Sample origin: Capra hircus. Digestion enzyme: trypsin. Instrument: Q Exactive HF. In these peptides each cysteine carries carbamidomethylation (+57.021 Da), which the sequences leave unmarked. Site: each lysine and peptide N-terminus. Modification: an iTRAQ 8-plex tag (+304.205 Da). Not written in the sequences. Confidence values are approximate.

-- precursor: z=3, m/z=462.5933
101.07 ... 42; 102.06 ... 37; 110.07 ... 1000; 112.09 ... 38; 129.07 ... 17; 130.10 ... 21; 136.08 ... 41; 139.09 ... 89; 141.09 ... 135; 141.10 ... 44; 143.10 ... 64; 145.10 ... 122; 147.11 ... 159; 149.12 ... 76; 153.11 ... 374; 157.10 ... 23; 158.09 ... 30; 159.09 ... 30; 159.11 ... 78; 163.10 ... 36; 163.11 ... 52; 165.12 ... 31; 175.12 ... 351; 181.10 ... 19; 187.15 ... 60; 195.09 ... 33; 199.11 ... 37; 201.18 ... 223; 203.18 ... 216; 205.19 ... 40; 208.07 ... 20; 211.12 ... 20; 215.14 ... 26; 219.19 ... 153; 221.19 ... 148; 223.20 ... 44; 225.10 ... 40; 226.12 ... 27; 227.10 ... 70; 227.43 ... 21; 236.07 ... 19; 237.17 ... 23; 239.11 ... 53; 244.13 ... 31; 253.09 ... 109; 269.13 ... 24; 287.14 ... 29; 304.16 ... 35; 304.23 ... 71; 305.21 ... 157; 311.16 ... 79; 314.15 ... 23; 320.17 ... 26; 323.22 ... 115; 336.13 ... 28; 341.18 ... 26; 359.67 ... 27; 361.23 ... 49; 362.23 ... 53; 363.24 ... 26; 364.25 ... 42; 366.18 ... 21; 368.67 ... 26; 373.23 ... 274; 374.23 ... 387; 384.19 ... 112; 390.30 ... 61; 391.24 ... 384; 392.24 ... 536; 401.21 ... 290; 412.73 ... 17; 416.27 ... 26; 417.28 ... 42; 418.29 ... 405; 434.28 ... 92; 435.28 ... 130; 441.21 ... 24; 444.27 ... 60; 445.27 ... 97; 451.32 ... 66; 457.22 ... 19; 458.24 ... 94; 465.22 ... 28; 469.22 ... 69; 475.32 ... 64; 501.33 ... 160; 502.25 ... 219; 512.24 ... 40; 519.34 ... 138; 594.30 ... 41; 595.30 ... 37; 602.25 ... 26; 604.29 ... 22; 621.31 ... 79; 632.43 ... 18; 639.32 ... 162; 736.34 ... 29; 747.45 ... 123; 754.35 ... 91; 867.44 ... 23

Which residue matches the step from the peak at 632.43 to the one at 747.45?
Gap of 115.02 observed, consistent with residue mass 115.03 for aspartate (D).

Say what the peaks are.
* 110.07 = imm(H)
* 418.29 = b1
* 175.12 = y1
* 401.21 = y3
* 502.25 = y4
* 639.32 = y5
* 501.33 = b2-H2O
* 519.34 = b2
* 747.45 = b4
* 384.19 = y3-NH3
* 754.35 = y6
* 311.16 = y5-H2O++
* 621.31 = y5-H2O
* 390.30 = a1
* 112.09 = imm(R-NH3)
* 102.06 = imm(E)
* 304.16 = y2
* 158.09 = y1-NH3
* 736.34 = y6-H2O
* 287.14 = y2-NH3
* 368.67 = y6-H2O++
* 320.17 = y5++
* 867.44 = y7
* 366.18 = IDH internal
* 632.43 = b3

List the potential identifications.
LTIDHTPER
Confidence in the match: very high

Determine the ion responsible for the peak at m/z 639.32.
m/z 639.32 represents y5, namely the last 5 residues (HTPER), charge 1+.